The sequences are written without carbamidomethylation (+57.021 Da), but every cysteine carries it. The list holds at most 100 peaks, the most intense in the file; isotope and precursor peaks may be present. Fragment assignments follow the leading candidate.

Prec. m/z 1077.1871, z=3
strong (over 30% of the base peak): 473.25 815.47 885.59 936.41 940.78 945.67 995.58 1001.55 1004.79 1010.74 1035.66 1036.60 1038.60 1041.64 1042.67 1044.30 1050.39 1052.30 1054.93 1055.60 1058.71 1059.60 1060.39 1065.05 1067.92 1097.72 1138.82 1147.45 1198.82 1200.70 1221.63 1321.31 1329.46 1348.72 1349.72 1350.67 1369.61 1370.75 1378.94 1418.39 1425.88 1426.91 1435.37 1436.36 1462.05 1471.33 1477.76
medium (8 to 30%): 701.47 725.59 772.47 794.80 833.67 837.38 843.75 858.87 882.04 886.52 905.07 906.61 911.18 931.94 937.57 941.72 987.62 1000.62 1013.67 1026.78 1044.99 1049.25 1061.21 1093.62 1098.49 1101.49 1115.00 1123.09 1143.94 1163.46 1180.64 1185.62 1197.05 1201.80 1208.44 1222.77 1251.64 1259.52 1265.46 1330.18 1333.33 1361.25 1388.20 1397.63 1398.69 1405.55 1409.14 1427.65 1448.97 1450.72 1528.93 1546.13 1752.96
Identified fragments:
ion	m/z
y4	473.25
y6	701.47
y7	815.47
y8	886.52
y9	1001.55
y13	1477.76
y19^2+	1004.79
y21^2+	1147.45
y22^2+	1197.05
b7	837.38
b8	936.41
b9	1035.66
b10	1221.63
b12	1450.72
b16	1752.96
b19^2+	1041.64
b20^2+	1115.00
b22^2+	1208.44
b23^2+	1265.46
b24^2+	1329.46
b27^2+	1471.33
b17-H2O^2+ or y18-H2O^2+	931.94
y18^2+ or b17^2+	940.78
b11 or y12	1349.72
b8 isotope	937.57
b10 isotope	1222.77
Ranking:
1. LNDHFPLVVWQTGSGTQSNM[Oxidation]N[Deamidated]ANEVIANR (50%)
2. LNDHFPLVVWQTGSGTQSNM[Oxidation]NANEVIANR at M+1 (35%)
3. LNDHFPLVVWQTGSGTQ[Deamidated]SNM[Oxidation]NANEVIANR (10%)
Source protein: fumarate hydratase (KP509_28G057900, A0A8T2REF4)
Residues: 122-150
Protein's organism: Ceratopteris richardii
Neutral mass: 3228.539 Da

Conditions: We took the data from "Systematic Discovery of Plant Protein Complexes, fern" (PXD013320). Material from Ceratopteris richardii was analysed. Experimental condition: run type: fraction series; material: frond extract; extract: native extract, size exclusion chromatography. The sample was digested using trypsin. The mass spectrometer used for acquisition was Orbitrap Fusion. Fragment masses are of low resolution, good to about 0.5 m/z.